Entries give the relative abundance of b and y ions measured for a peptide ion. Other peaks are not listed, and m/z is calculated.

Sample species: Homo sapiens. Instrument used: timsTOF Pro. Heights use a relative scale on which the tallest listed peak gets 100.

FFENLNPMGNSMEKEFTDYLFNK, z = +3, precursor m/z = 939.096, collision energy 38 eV
m/z:651.314 h:100 id:b5
m/z:424.187 h:94 id:b3
m/z:911.919 h:74 id:y15²⁺
m/z:883.409 h:71 id:y14²⁺
m/z:1261.072 h:69 id:y21²⁺
m/z:826.387 h:66 id:y13²⁺
m/z:1139.530 h:57 id:y19²⁺
m/z:993.450 h:53 id:b8
m/z:1047.515 h:53 id:y8
m/z:295.144 h:49 id:b2
m/z:652.830 h:49 id:y10²⁺
m/z:977.440 h:47 id:y16²⁺
m/z:538.230 h:44 id:b4
m/z:900.446 h:43 id:y7
m/z:1082.988 h:40 id:y18²⁺
m/z:1196.551 h:38 id:y20²⁺
m/z:765.357 h:36 id:b6
m/z:1164.514 h:33 id:b10
m/z:1025.966 h:30 id:y17²⁺
m/z:1251.546 h:28 id:b11
m/z:408.224 h:25 id:y3
m/z:799.398 h:15 id:y6
m/z:684.372 h:12 id:y5

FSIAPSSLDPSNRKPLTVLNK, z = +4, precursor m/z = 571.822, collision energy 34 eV
m/z:969.044 h:100 id:y18²⁺
m/z:683.912 h:84 id:y12²⁺
m/z:797.967 h:76 id:y14²⁺
m/z:884.999 h:74 id:y16²⁺
m/z:591.870 h:67 id:y10²⁺
m/z:784.493 h:63 id:y7
m/z:374.240 h:57 id:y3
m/z:841.483 h:54 id:y15²⁺
m/z:473.308 h:48 id:y4
m/z:741.425 h:42 id:y13²⁺
m/z:1366.817 h:26 id:y12

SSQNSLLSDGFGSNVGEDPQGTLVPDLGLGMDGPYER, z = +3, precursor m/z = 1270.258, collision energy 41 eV
m/z:710.332 h:100 id:y13²⁺
m/z:924.388 h:54 id:y8
m/z:1094.494 h:53 id:y10
m/z:730.373 h:40 id:b7
m/z:817.405 h:29 id:b8
m/z:1419.657 h:26 id:y13
m/z:1158.544 h:25 id:y22²⁺
m/z:759.867 h:23 id:y14²⁺
m/z:1007.999 h:23 id:y19²⁺
m/z:895.443 h:22 id:y17²⁺
m/z:617.289 h:20 id:b6
m/z:1065.512 h:20 id:y20²⁺
m/z:1136.522 h:18 id:b11
m/z:1439.172 h:18 id:y28²⁺
m/z:932.432 h:18 id:b9
m/z:989.453 h:18 id:b10
m/z:1208.078 h:18 id:y23²⁺
m/z:504.205 h:17 id:b5
m/z:866.932 h:17 id:y16²⁺
m/z:1337.127 h:16 id:y26²⁺
m/z:1496.685 h:16 id:y29²⁺
m/z:736.326 h:16 id:y6
m/z:1394.618 h:16 id:b14
m/z:1280.575 h:16 id:b13
m/z:417.173 h:15 id:b4
m/z:1493.687 h:15 id:b15
m/z:816.409 h:14 id:y15²⁺
m/z:621.299 h:14 id:y5
m/z:1265.100 h:14 id:y24²⁺
m/z:564.278 h:14 id:y4
m/z:1207.578 h:13 id:y11
m/z:867.367 h:11 id:y7
m/z:1540.201 h:10 id:y30²⁺
m/z:1696.801 h:8 id:y33²⁺
m/z:1037.472 h:7 id:y9
m/z:1518.726 h:6 id:y14
m/z:1679.751 h:5 id:b17
m/z:1322.604 h:3 id:y12

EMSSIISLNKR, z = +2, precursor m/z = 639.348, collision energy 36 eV
m/z:617.373 h:100 id:y5
m/z:730.457 h:77 id:y6
m/z:530.341 h:58 id:y4
m/z:843.541 h:57 id:y7
m/z:417.257 h:49 id:y3
m/z:261.090 h:48 id:b2
m/z:1017.605 h:29 id:y9
m/z:930.573 h:23 id:y8
m/z:435.154 h:23 id:b4